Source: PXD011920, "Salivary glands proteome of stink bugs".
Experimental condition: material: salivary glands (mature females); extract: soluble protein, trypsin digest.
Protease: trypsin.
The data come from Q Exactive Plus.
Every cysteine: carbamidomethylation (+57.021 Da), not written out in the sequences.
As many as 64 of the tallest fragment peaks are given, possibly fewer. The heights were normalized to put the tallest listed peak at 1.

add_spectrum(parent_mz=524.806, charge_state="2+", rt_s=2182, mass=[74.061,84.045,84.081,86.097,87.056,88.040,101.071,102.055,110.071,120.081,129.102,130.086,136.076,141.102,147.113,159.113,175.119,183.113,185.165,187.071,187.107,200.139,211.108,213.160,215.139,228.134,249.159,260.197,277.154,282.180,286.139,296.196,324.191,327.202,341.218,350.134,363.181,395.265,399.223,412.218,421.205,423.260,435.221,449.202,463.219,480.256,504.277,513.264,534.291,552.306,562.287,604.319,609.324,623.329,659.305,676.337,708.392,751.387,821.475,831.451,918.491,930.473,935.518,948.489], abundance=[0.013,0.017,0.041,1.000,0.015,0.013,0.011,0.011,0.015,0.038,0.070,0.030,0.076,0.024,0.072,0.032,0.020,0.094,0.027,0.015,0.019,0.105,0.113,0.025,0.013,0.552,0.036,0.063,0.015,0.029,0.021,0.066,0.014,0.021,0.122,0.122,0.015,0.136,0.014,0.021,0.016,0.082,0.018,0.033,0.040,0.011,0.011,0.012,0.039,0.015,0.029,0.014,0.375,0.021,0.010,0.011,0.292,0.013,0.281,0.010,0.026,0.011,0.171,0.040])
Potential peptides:
1. INLVGEYIK | almost certain, 99%
Modified residues: none
Molecular formula: C49H81N11O14
Matched intensity: 83%
Bonds covered: 8 of 8
Measured neutral mass: 1047.597 Da
Order not shown by the fragments: none
Annotated peaks: immonium E-H2O = 84.045 | immonium K-NH3 = 84.081 | immonium L/I = 86.097 | immonium N = 87.056 | immonium E = 102.055 | y1-H2O+ = 129.102 | y1-NH3+ = 130.086 | immonium Y = 136.076 | y1+ = 147.113 | LV-CO internal = 185.165 | GE internal = 187.071 | a2+ = 200.139 | b2-NH3+ = 211.108 | LV internal = 213.160 | b2+ = 228.134 | YI-CO internal = 249.159 | y2+ = 260.197 | YI internal = 277.154 | VGE internal = 286.139 | b3-NH3+ = 324.191 | NLV internal = 327.202 | b3+ = 341.218 | GEY internal = 350.134 | LVGE internal = 399.223 | y3+ = 423.260 | VGEY internal = 449.202 | GEYI internal = 463.219 | y4-H2O+ = 534.291 | y4+ = 552.306 | y5+ = 609.324 | y6+ = 708.392 | y7+ = 821.475 | y8-NH3+ = 918.491 | y8+ = 935.518